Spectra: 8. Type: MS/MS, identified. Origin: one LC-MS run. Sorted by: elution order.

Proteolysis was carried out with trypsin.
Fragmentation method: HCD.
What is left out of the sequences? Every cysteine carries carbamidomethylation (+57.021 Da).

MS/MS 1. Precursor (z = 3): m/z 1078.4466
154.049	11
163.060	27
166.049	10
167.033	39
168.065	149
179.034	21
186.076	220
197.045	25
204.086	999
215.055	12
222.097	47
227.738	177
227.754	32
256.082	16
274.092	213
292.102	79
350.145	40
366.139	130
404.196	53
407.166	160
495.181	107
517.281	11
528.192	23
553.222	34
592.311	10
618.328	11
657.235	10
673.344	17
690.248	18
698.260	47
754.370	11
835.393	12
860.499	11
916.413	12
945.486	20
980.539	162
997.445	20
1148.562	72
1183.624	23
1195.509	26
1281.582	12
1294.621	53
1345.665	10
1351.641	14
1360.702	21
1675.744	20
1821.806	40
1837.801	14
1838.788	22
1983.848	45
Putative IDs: {"GGNVTLPCK plus an N-glycan near 2288 Da; its composition is open": "high, 90%"}
Labelled peaks:
168.065,HexNAc-2H2O
186.076,HexNAc-H2O
204.086,HexNAc
274.092,NeuAc-H2O
292.102,NeuAc
366.139,HexHexNAc
404.196,y3
517.281,y4
528.192,Hex2HexNAc
618.328,y5
657.235,HexHexNAcNeuAc
945.486,Y0
1148.562,Y1
1294.621,Y1+Fuc
1351.641,Y2
1675.744,Y4
1837.801,Y5

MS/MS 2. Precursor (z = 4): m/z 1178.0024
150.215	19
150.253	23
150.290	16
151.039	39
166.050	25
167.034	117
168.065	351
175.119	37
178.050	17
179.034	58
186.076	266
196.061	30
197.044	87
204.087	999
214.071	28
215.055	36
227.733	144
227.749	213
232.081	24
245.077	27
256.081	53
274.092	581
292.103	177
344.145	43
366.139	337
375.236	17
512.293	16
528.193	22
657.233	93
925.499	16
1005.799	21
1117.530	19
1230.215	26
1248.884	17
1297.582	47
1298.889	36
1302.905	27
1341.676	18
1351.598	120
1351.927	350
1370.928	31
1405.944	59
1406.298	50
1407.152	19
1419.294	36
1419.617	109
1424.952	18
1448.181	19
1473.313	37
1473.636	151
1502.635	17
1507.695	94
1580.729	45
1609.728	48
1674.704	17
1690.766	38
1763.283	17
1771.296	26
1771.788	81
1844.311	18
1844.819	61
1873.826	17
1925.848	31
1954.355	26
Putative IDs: {"EDVVFTCQVEHDSQPAITEN[Glycan:HexNAc4Hex4Fuc1NeuAc1]HTVR": "high, 90%"}
Labelled peaks:
168.065,HexNAc-2H2O
175.119,y1
186.076,HexNAc-H2O
204.087,HexNAc
245.077,b2
274.092,NeuAc-H2O
292.103,NeuAc
344.145,b3
366.139,HexHexNAc
375.236,y3
512.293,y4
528.193,Hex2HexNAc
657.233,HexHexNAcNeuAc
1507.695,Y1^2+
1580.729,Y1+Fuc^2+
1674.704,b14
1771.296,Y4^2+
1771.788,Y4^2+ isotope

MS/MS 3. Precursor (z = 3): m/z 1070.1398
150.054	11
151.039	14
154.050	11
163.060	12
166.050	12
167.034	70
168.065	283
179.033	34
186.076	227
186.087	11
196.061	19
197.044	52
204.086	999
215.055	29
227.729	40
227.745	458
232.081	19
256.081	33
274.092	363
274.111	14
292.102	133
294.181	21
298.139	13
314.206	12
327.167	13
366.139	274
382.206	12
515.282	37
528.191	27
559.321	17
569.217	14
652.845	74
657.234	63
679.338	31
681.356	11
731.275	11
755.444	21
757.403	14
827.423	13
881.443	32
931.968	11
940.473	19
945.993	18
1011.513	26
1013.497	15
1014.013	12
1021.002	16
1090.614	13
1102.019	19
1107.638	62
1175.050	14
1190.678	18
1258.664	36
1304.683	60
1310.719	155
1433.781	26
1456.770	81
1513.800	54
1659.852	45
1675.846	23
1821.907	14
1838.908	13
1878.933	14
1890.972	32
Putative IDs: {"VLTLAN[Glycan:HexNAc5Hex4Fuc1NeuAc1]FTTK": "high, 90%"}
Labelled peaks:
168.065,HexNAc-2H2O
186.076,HexNAc-H2O
186.087,internal AN
204.086,HexNAc
274.092,NeuAc-H2O
292.102,NeuAc
314.206,b3
366.139,HexHexNAc
528.191,Hex2HexNAc
657.234,HexHexNAcNeuAc
681.356,y6
757.403,Y2^2+
1107.638,Y0
1310.719,Y1
1456.770,Y1+Fuc
1513.800,Y2
1659.852,Y2+Fuc
1675.846,Y3

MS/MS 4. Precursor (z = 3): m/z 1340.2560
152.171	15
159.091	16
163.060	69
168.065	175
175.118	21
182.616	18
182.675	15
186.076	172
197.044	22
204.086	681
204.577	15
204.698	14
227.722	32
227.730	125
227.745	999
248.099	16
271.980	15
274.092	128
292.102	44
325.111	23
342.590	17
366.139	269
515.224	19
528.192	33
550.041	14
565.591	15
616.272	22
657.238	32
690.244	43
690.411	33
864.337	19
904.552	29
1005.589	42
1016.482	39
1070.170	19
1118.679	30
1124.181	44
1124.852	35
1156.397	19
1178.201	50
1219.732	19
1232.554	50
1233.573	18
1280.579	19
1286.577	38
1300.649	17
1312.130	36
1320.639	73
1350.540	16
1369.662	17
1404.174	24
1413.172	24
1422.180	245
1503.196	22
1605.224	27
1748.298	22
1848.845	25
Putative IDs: {"TFHETLNCCGSNTLTTLTTTVLR carrying about 1378 Da of N-glycan of unsettled composition": "high, 90%"}
Labelled peaks:
168.065,HexNAc-2H2O
175.118,y1
186.076,HexNAc-H2O
204.086,HexNAc
366.139,HexHexNAc
515.224,b4
528.192,Hex2HexNAc
616.272,b5
690.411,y6
904.552,y8
1005.589,y9
1070.170,Y3^3+
1118.679,y10
1124.181,Y4^3+
1178.201,Y5^3+
1219.732,y11
1233.573,b22^2+
1320.639,Y0^2+
1422.180,Y1^2+

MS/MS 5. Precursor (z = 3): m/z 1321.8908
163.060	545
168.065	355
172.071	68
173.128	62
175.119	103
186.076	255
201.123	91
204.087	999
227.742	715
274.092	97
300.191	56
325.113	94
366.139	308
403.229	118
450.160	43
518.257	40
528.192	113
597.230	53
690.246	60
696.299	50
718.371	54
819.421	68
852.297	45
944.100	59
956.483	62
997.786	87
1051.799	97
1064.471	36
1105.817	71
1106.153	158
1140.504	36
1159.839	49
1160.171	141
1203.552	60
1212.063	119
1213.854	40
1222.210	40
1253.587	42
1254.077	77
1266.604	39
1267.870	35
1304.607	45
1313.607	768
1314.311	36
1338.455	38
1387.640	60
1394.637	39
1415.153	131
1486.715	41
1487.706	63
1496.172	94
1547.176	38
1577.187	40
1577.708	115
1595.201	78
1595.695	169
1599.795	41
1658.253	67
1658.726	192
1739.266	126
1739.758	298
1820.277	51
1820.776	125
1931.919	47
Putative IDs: {"GNYDFVEAMIVNNHTSLDVER carrying about 1541 Da of N-glycan of unsettled composition": "high, 90%"}
Labelled peaks:
168.065,HexNAc-2H2O
172.071,b2
173.128,internal SL-CO
175.119,y1
186.076,HexNAc-H2O
201.123,internal SL
204.087,HexNAc
366.139,HexHexNAc
403.229,y3
450.160,b4
518.257,y4
528.192,Hex2HexNAc
597.230,b5
696.299,b6
718.371,y6
819.421,y7
956.483,y8
997.786,Y3^3+
1051.799,Y4^3+
1105.817,Y5^3+
1106.153,Y5^3+ isotope
1140.504,b10
1212.063,Y0^2+
1266.604,y11-NH3
1313.607,Y1^2+
1415.153,Y2^2+
1496.172,Y3^2+
1577.187,Y4^2+

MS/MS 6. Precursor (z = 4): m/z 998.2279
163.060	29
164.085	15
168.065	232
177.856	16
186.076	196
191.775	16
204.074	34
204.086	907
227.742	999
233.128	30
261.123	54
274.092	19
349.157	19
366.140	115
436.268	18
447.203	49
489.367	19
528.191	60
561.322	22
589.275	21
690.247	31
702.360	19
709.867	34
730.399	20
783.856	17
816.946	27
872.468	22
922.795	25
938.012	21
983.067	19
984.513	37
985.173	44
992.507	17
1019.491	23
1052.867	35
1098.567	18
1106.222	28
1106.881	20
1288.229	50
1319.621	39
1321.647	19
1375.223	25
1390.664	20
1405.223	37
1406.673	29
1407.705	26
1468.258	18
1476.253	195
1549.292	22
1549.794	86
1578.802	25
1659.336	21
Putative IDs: {"AAPYWIVAPHNLVLSPGEN[Glycan:HexNAc3Hex3Fuc1]GTLICR": "high, 90%"}
Labelled peaks:
168.065,HexNAc-2H2O
186.076,HexNAc-H2O
204.086,HexNAc
233.128,internal PY-CO
261.123,internal PY
366.140,HexHexNAc
447.203,internal PYW
528.191,Hex2HexNAc
561.322,y4
589.275,b5
702.360,b6
816.946,b15^2+
872.468,b8
984.513,Y1^3+
1019.491,y9
1106.222,Y3^3+
1476.253,Y1^2+
1549.292,Y1+Fuc^2+

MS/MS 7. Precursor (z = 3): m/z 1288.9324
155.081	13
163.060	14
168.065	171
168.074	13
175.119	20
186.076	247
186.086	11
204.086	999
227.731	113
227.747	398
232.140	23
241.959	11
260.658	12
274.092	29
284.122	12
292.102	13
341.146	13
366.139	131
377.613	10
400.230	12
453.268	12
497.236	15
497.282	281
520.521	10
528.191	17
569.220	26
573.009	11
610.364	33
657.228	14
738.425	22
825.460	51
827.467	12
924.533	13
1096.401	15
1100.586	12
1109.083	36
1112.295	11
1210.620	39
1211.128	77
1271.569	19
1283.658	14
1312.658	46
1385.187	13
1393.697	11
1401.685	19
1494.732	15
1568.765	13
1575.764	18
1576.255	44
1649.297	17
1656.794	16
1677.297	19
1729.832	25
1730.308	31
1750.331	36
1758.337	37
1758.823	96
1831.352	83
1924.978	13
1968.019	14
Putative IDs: {"IGPGEPLELLCNVSGALPPAGR, glycosylated (about 1648 Da of glycan, composition uncertain)": "high, 90%"}
Labelled peaks:
155.081,internal GP
168.065,HexNAc-2H2O
175.119,y1
186.076,HexNAc-H2O
204.086,HexNAc
232.140,y2
284.122,internal PGE
341.146,internal GPGE
366.139,HexHexNAc
400.230,y4
453.268,internal PLEL
497.282,y5
528.191,Hex2HexNAc
610.364,y6
738.425,y8
825.460,y9
924.533,y10
1109.083,Y0^2+
1210.620,Y1^2+
1211.128,Y1^2+ isotope
1283.658,Y1+Fuc^2+
1385.187,Y2+Fuc^2+
1968.019,b20-H2O

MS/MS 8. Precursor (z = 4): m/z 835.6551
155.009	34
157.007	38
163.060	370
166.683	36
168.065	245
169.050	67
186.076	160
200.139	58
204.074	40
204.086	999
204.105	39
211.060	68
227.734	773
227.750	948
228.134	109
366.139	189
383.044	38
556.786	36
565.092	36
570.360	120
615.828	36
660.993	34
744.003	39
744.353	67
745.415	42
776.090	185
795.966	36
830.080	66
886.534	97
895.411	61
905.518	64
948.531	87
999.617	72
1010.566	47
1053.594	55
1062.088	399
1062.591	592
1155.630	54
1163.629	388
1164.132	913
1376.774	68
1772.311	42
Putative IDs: {"N[Glycan:HexNAc2Hex5]LSFATIYDVLSTKPVLNK": "high, 90%"}
Labelled peaks:
168.065,HexNAc-2H2O
186.076,HexNAc-H2O
200.139,a2
204.086,HexNAc
228.134,b2
366.139,HexHexNAc
570.360,y5
776.090,Y1^3+
795.966,y14^2+
886.534,y8
948.531,y17^2+
999.617,y9
1062.088,Y0^2+
1062.591,Y0^2+ isotope
1163.629,Y1^2+
1164.132,Y1^2+ isotope
1376.774,y12